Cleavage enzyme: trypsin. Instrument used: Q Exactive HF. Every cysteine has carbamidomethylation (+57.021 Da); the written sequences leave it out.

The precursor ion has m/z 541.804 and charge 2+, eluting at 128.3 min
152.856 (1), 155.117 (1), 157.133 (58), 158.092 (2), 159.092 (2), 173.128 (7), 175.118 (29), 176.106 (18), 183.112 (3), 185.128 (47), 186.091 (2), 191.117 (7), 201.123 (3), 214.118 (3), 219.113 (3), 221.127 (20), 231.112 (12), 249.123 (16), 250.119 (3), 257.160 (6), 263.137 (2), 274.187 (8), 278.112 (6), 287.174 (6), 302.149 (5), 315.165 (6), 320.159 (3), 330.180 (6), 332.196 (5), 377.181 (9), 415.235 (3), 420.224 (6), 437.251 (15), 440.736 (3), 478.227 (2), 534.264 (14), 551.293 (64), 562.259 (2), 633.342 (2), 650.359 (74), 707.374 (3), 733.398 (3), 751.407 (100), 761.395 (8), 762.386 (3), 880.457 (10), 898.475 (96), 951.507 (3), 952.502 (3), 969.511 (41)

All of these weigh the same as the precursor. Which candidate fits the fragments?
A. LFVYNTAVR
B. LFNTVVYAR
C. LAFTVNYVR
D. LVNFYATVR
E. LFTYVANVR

LAFTVNYVR, choice C.

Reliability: very high
Identified fragments: 175.118 -> y1 | 274.187 -> y2 | 437.251 -> y3 | 551.293 -> y4 | 650.359 -> y5 | 751.407 -> y6 | 898.475 -> y7 | 969.511 -> y8 | 185.128 -> b2 | 332.196 -> b3 | 158.092 -> y1-17 | 257.160 -> y2-17 | 420.224 -> y3-17 | 534.264 -> y4-17 | 733.398 -> y6-18 | 880.457 -> y7-18 | 440.736 -> y7-18^2+ | 951.507 -> y8-18 | 415.235 -> b4-18 | 157.133 -> a2 | 173.128 -> internal-TV-28 | 183.112 -> internal-TV-18 | 191.117 -> internal-AF-28 | 201.123 -> internal-TV | 214.118 -> internal-VN | 219.113 -> internal-AF | 221.127 -> internal-FT-28 | 231.112 -> internal-FT-18 | 249.123 -> internal-FT | 250.119 -> internal-NY-28 | 263.137 -> internal-YV | 278.112 -> internal-NY | 302.149 -> internal-AFT-18 | 315.165 -> internal-TVN | 320.159 -> internal-AFT | 377.181 -> internal-VNY | 478.227 -> internal-TVNY | 952.502 -> y8-18 M+1